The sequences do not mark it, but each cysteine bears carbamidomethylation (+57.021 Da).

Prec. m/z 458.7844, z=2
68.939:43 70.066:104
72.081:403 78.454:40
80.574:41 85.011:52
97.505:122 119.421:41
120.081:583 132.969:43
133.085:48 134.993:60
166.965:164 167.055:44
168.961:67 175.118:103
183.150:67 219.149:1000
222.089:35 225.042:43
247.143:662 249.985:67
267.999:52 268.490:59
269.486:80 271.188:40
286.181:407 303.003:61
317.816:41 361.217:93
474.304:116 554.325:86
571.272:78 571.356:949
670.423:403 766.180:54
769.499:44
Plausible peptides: {"FVVPLSVR": "99%"}
Chemical formula: C44H73N11O10
Theoretical neutral mass: 915.5542 Da
Precursor error: +0.1 ppm
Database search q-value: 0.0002
Residues the ladder does not order: S6-V7
Assignments: 175.118: y1, 361.217: y3, 474.304: y4, 571.356: y5, 286.181: y5++, 670.423: y6, 769.499: y7, 247.143: b2, 554.325: y5-NH3, 219.149: a2, 70.066: imm. P, 72.081: imm. V, 120.081: imm. F

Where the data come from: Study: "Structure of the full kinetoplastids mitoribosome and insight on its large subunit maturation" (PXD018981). Species in the dataset: Leishmania tarentolae and Trypanosoma cruzi cruzi. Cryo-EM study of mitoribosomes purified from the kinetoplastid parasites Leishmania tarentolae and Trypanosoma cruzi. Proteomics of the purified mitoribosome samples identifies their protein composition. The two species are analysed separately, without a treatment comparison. Enzyme: trypsin. Source instrument: Q Exactive.